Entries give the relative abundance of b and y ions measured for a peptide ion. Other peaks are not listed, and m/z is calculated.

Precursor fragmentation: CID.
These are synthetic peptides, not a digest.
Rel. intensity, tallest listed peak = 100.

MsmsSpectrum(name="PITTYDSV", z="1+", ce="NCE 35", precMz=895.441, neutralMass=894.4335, peak_list=[
    (312.1918, 9, "b3"),
    (320.1452, 1, "y3"),
    (413.2395, 13, "b4"),
    (483.2086, 3, "y4"),
    (576.3028, 21, "b5"),
    (584.2562, 9, "y5"),
    (685.3039, 19, "y6"),
    (691.3297, 100, "b6"),
    (778.3618, 31, "b7")
])

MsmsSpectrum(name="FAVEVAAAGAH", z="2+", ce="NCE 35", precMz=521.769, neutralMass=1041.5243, peak_list=[
    (156.0768, 3, "y1"),
    (213.6084, 2, "y5++"),
    (219.1128, 36, "b2"),
    (227.1139, 5, "y2"),
    (249.1270, 3, "y6++"),
    (284.1353, 32, "y3"),
    (298.6612, 3, "y7++"),
    (318.1812, 23, "b3"),
    (355.1725, 36, "y4"),
    (363.1825, 3, "y8++"),
    (412.7167, 46, "y9++"),
    (426.2096, 56, "y5"),
    (447.2238, 50, "b4"),
    (448.2352, 16, "y10++"),
    (497.2467, 100, "y6"),
    (546.2922, 38, "b5"),
    (596.3151, 67, "y7"),
    (617.3293, 37, "b6"),
    (688.3665, 31, "b7"),
    (725.3577, 74, "y8"),
    (759.4036, 31, "b8"),
    (816.4250, 7, "b9"),
    (824.4261, 68, "y9"),
    (887.4622, 4, "b10"),
    (895.4632, 5, "y10")
])

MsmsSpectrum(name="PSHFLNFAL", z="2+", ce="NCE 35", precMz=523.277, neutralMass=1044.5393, peak_list=[
    (203.1390, 7, "y2"),
    (322.1510, 3, "b3"),
    (348.6768, 3, "b6++"),
    (350.2074, 11, "y3"),
    (422.2110, 22, "b7++"),
    (457.7296, 100, "b8++"),
    (464.2504, 9, "y4"),
    (469.2194, 8, "b4"),
    (577.3344, 5, "y5"),
    (582.3035, 20, "b5"),
    (696.3464, 24, "b6"),
    (724.4028, 3, "y6"),
    (843.4148, 15, "b7"),
    (914.4519, 14, "b8")
])

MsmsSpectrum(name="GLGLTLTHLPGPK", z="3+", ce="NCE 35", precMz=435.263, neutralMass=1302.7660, peak_list=[
    (171.1128, 6, "b2"),
    (482.2847, 8, "y9++"),
    (538.8268, 2, "y10++"),
    (567.3375, 100, "y11++")
])

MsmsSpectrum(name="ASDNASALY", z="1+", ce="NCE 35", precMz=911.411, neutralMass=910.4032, peak_list=[
    (388.1463, 4, "b4"),
    (453.2344, 2, "y4"),
    (459.1834, 13, "b5"),
    (524.2715, 2, "y5"),
    (546.2155, 10, "b6"),
    (617.2526, 36, "b7"),
    (638.3144, 2, "y6"),
    (730.3366, 100, "b8"),
    (753.3414, 2, "y7")
])

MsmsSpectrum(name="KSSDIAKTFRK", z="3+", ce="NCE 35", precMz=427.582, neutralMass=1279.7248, peak_list=[
    (276.1686, 12, "y4++"),
    (340.2161, 7, "y5++"),
    (375.7347, 4, "y6++"),
    (416.2322, 77, "b8++"),
    (418.1932, 12, "b4"),
    (432.2767, 16, "y7++"),
    (450.2823, 6, "y3"),
    (489.7902, 2, "y8++"),
    (531.2773, 3, "b5"),
    (533.3062, 17, "y9++"),
    (551.3300, 20, "y4"),
    (567.8170, 11, "b10++"),
    (576.8222, 100, "y10++"),
    (602.3144, 5, "b6"),
    (679.4250, 3, "y5"),
    (730.4094, 3, "b7"),
    (750.4621, 1, "y6")
])